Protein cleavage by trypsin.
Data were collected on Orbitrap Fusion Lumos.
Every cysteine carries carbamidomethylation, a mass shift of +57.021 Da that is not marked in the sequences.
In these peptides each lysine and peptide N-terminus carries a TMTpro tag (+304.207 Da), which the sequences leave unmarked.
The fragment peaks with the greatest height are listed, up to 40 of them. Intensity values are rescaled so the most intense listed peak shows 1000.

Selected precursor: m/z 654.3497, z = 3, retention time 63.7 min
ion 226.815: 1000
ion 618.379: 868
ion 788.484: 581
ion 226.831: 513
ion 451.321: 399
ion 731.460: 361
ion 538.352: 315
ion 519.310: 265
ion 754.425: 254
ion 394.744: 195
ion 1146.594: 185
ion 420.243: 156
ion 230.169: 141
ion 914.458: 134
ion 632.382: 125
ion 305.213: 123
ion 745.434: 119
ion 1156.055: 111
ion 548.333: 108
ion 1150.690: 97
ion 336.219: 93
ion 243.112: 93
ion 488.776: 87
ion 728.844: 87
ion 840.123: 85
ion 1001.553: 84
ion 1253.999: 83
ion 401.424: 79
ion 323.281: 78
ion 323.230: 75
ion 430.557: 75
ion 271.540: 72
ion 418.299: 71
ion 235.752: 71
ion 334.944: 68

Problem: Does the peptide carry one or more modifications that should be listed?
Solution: Modifications to report: none.

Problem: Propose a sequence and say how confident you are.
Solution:
* DVVIGMGACTDSK - 0.99

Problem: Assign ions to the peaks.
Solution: y1 at 451.321; y2 at 538.352; y4 at 754.425; y5 at 914.458; b1 at 420.243; b2 at 519.310; b3 at 618.379; b4 at 731.460; b5 at 788.484; intact tag at 305.213

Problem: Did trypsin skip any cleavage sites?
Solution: No.

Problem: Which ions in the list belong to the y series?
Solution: y1, y2, y4 and y5.

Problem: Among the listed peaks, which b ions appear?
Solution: b1, b2, b3, b4 and b5.